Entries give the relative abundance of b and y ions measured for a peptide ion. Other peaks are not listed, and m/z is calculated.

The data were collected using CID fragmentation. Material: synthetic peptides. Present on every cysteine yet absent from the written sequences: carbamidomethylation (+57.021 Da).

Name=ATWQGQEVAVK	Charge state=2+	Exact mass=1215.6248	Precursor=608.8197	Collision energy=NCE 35
522.777  1.000 (y9^2)
730.409  0.562 (y7)
858.468  0.230 (y8)
1070.526  0.185 (b10)
487.230  0.119 (b4)
317.218  0.098 (y3)
1044.547  0.091 (y9)
900.421  0.086 (b8)
416.287  0.075 (y4)
545.329  0.059 (y5)
573.301  0.058 (y10^2)
673.388  0.054 (y6)
971.458  0.049 (b9)
801.353  0.035 (b7)
246.181  0.033 (y2)
544.251  0.026 (b5)
359.171  0.026 (b3)
672.310  0.019 (b6)
429.738  0.007 (y8^2)
173.092  0.002 (b2)

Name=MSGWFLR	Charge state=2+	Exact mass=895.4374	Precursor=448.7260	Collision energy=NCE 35
678.372  1.000 (y5)
765.404  0.681 (y6)
435.271  0.376 (y3)
219.080  0.307 (b2)
621.351  0.125 (y4)
462.181  0.091 (b4)
288.203  0.072 (y2)
175.119  0.056 (y1)
276.101  0.047 (b3)
722.333  0.046 (b6)
609.249  0.033 (b5)
339.690  0.023 (y5^2)
383.206  0.015 (y6^2)
311.179  0.006 (y4^2)

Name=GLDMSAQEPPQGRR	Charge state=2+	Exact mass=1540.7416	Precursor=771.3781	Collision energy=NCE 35
628.812  1.000 (y11^2)
710.406  0.600 (y6)
832.351  0.104 (b8)
686.325  0.079 (y12^2)
1367.637  0.036 (b13)
563.292  0.034 (y10^2)
286.140  0.025 (b3)
575.249  0.018 (b6)
703.308  0.017 (b7)
684.322  0.015 (b13^2)
484.257  0.015 (y8^2)
504.212  0.015 (b5)
613.353  0.014 (y5)
839.448  0.012 (y7)
388.242  0.011 (y3)
417.180  0.011 (b4)
929.403  0.008 (b9)
516.300  0.008 (y4)
1154.515  0.007 (b11)
967.507  0.005 (y8)
420.228  0.005 (y7^2)
331.220  0.004 (y2)
1026.456  0.004 (b10)
1038.544  0.004 (y9)
1125.576  0.002 (y10)
1371.643  0.001 (y12)
1256.616  0.001 (y11)
1211.536  0.001 (b12)

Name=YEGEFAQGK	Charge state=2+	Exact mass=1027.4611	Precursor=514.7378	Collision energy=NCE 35
736.362  1.000 (y7)
293.113  0.342 (b2)
550.298  0.137 (y5)
202.119  0.086 (y4^2)
479.177  0.063 (b4)
403.230  0.061 (y4)
865.405  0.054 (y8)
679.341  0.036 (y6)
825.341  0.031 (b7)
204.134  0.026 (y2)
332.193  0.024 (y3)
350.135  0.022 (b3)
697.283  0.017 (b6)
626.246  0.016 (b5)
433.206  0.011 (y8^2)
882.363  0.004 (b8)
368.685  0.002 (y7^2)
147.113  0.002 (y1)
340.174  0.001 (y6^2)

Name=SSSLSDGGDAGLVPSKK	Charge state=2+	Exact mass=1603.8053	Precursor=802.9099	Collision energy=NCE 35
459.293  1.000 (y4)
1028.573  0.442 (y11)
1146.527  0.295 (b13)
1230.632  0.231 (y13)
715.878  0.199 (y15^2)
558.361  0.197 (y5)
1143.600  0.186 (y12)
728.466  0.150 (y7)
672.362  0.099 (y14^2)
615.820  0.096 (y13^2)
1047.459  0.090 (b12)
971.552  0.079 (y10)
577.246  0.053 (b6)
914.531  0.051 (y9)
671.445  0.044 (y6)
362.240  0.032 (y3)
759.394  0.028 (y16^2)
514.790  0.028 (y11^2)
877.353  0.024 (b10)
934.375  0.023 (b11)
275.208  0.022 (y2)
375.187  0.018 (b4)
572.304  0.015 (y12^2)
1430.749  0.014 (y15)
1343.717  0.013 (y14)
1458.707  0.012 (b16)
462.219  0.011 (b5)
691.289  0.011 (b8)
1330.612  0.010 (b15)
262.103  0.010 (b3)
634.268  0.008 (b7)
806.316  0.007 (b9)
1243.580  0.005 (b14)
486.280  0.004 (y10^2)
457.769  0.003 (y9^2)
400.255  0.003 (y8^2)

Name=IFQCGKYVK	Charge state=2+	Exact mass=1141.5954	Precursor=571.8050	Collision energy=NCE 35
515.263  1.000 (y8^2)
882.450  0.639 (y7)
754.392  0.526 (y6)
996.497  0.440 (b8)
441.729  0.289 (y7^2)
594.361  0.177 (y5)
409.245  0.165 (y3)
897.429  0.154 (b7)
261.160  0.147 (b2)
549.249  0.111 (b4)
1029.519  0.073 (y8)
389.218  0.069 (b3)
734.365  0.067 (b6)
246.181  0.045 (y2)
498.752  0.043 (b8^2)
606.270  0.028 (b5)
537.340  0.026 (y4)
449.218  0.014 (b7^2)
377.699  0.009 (y6^2)
367.686  0.001 (b6^2)
269.173  0.001 (y4^2)

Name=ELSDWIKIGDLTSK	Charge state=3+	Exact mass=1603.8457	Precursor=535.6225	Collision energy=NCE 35
487.798  1.000 (y9^2)
620.325  0.973 (y6)
431.256  0.827 (y8^2)
681.867  0.710 (y12^2)
367.208  0.433 (y7^2)
733.409  0.357 (y7)
638.351  0.346 (y11^2)
580.837  0.311 (y10^2)
563.304  0.287 (y5)
310.666  0.140 (y6^2)
335.193  0.083 (y3)
448.277  0.067 (y4)
243.134  0.024 (b2)
631.272  0.019 (b5)
234.145  0.019 (y2)
493.271  0.014 (b8^2)
738.409  0.014 (y13^2)
729.877  0.014 (b13^2)
282.155  0.014 (y5^2)
744.356  0.005 (b6)
579.295  0.005 (b10^2)
1042.557  0.002 (b9)
686.361  0.002 (b12^2)
445.193  0.002 (b4)
436.729  0.001 (b7^2)
872.451  0.001 (b7)
330.166  0.001 (b3)

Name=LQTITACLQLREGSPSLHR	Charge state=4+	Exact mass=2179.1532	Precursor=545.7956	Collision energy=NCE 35
647.011  1.000 (y17^3)
862.947  0.224 (y15^2)
613.328  0.193 (y16^3)
575.634  0.148 (y15^3)
242.150  0.124 (b2)
305.177  0.111 (y5^2)
576.318  0.111 (y10^2)
696.889  0.072 (y12^2)
776.904  0.071 (y13^2)
518.272  0.065 (y13^3)
609.347  0.055 (y5)
512.294  0.050 (y4)
640.347  0.039 (y11^2)
519.776  0.035 (y9^2)
812.423  0.029 (y14^2)
343.198  0.026 (b3)
425.262  0.023 (y3)
348.693  0.021 (y6^2)
456.282  0.019 (b4)
464.928  0.017 (y12^3)
427.234  0.015 (y11^3)
786.414  0.014 (b14^2)
213.135  0.013 (y3^2)
696.379  0.013 (y6)
753.400  0.012 (y7)
312.178  0.011 (y2)
628.366  0.010 (b6)
714.387  0.010 (b12^2)
788.397  0.008 (b7)
175.119  0.008 (y1)
882.443  0.006 (y8)
377.204  0.006 (y7^2)
557.329  0.006 (b5)
669.354  0.006 (b18^3)
171.436  0.004 (y4^3)
901.481  0.004 (b8)
878.457  0.003 (b16^2)
919.489  0.003 (y16^2)
1029.540  0.002 (b9)
1142.624  0.001 (b10)
1552.801  0.001 (y13)
934.999  0.001 (b17^2)
1279.687  0.001 (y11)